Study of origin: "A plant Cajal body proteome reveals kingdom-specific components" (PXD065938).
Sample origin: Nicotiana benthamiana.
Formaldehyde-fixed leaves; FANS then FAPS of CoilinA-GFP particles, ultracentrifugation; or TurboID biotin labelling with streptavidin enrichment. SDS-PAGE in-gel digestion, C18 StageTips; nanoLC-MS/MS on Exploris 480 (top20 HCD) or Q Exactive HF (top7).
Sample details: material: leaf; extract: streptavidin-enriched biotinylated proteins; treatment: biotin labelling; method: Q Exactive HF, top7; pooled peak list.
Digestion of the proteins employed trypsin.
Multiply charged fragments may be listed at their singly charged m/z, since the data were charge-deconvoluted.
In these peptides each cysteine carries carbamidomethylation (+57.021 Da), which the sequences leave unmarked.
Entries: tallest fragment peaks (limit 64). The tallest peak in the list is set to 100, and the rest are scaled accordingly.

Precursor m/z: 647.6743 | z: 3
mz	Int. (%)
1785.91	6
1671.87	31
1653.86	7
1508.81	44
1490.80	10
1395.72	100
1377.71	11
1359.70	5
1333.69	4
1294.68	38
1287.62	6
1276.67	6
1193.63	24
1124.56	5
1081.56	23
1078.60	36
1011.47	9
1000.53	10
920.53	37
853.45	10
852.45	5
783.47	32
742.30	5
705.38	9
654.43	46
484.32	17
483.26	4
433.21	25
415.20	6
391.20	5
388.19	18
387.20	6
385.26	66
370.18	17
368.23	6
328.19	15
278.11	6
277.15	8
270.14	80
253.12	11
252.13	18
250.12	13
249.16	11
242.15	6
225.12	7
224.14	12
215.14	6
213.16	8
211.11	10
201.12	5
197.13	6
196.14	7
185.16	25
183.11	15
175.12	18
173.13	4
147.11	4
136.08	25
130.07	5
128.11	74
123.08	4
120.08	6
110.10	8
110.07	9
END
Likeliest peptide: (+42.01)-LNYLTTDGTHEGLVPLR
How sure: possible
Precursor neutral mass: 1940.001 Da
Matched peaks: 1395.72 [y13]; 270.14 [b2]; 128.11 [a1]; 385.26 [y3]; 654.43 [y6]; 1508.81 [y14]; 1294.68 [y12]; 920.53 [y8]; 1078.60 [y10]; 783.47 [y7]; 1671.87 [y15]; 433.21 [b3]; 136.08 [immonium Y]; 185.16 [internal-LV-28]; 1193.63 [y11]; 252.13 [b2-18]; 175.12 [y1]; 484.32 [y4]; 250.12 [internal-NY-28]; 1377.71 [y13-18]; 249.16 [internal-YL-28]; 253.12 [b2-17]; 1490.80 [y14-18]; 110.07 [immonium H]; 277.15 [internal-YL]; 213.16 [internal-LV]; 1653.86 [y15-18]; 278.11 [internal-NY]; 1785.91 [y16]; 197.13 [internal-VP]; 1276.67 [y12-18]; 242.15 [a2]; 415.20 [b3-18]; 368.23 [y3-17]; 215.14 [internal-LT]; 391.20 [internal-NYL]